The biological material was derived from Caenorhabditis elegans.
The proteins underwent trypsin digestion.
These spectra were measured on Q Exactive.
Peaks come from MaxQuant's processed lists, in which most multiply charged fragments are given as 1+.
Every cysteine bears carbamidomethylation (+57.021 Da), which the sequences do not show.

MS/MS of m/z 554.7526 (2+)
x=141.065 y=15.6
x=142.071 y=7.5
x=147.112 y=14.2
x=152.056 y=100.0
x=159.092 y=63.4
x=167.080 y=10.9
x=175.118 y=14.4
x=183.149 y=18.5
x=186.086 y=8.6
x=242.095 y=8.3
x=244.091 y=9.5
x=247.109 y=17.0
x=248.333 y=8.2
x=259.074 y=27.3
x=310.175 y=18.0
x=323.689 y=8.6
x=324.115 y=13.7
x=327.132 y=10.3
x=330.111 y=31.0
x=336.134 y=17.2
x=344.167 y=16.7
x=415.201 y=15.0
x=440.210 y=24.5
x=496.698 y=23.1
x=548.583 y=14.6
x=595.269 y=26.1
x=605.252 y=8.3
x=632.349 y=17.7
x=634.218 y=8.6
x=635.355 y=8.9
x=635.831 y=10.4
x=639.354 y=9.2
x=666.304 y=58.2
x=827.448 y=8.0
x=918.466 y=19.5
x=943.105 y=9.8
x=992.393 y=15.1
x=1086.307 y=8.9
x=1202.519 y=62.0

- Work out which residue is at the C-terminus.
  Lysine, written K.

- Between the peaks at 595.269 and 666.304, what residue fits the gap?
  The gap equals 71.035 and corresponds to alanine (A), which has a residue mass of 71.037.

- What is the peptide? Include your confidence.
  (-17.03)-QM(+15.99)AIAGDFEK 99%

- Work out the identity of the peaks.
  147.112 -> y1; 259.074 -> b2; 330.111 -> b3; 595.269 -> y5; 666.304 -> y6